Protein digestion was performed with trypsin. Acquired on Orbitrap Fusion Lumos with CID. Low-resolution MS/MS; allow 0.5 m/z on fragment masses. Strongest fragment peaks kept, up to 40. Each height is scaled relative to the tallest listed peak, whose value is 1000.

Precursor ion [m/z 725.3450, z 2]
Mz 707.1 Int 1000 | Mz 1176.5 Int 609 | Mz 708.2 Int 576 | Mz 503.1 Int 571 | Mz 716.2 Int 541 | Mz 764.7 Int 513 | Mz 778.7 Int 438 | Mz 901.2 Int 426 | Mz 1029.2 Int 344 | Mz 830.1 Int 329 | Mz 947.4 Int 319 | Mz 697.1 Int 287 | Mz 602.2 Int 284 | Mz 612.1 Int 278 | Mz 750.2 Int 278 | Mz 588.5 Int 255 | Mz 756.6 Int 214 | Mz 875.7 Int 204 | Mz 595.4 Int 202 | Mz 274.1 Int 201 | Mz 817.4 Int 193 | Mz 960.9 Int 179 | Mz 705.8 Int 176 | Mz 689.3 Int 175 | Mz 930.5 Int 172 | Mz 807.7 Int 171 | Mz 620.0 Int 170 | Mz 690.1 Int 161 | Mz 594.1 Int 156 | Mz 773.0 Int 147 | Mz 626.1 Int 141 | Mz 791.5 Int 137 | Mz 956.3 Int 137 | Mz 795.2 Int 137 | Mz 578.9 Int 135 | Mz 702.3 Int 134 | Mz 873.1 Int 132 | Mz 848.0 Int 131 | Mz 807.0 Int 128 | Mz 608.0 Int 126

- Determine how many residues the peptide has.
  Residue count: 11.

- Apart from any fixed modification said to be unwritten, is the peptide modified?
  Yes. On the peptide: N-ethylmaleimide on C9.

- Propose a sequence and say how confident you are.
  SWFQADLVC(nem)QK
Match probability: 99%

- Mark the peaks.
  y(3) 503.1; y(4) 602.2; y(6) 830.1; y(7) 901.2; y(8) 1029.2; y(9) 1176.5; b(2) 274.1; b(5) 620.0; b(8) 947.4; b(8)-NH3 930.5; parent-H2O^2 716.2

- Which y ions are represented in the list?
  y3, y4, y6, y7, y8 and y9.

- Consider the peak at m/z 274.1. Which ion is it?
  The peak at m/z 274.1 is assigned to b(2), which represents the first 2 residues (SW), charge 1+.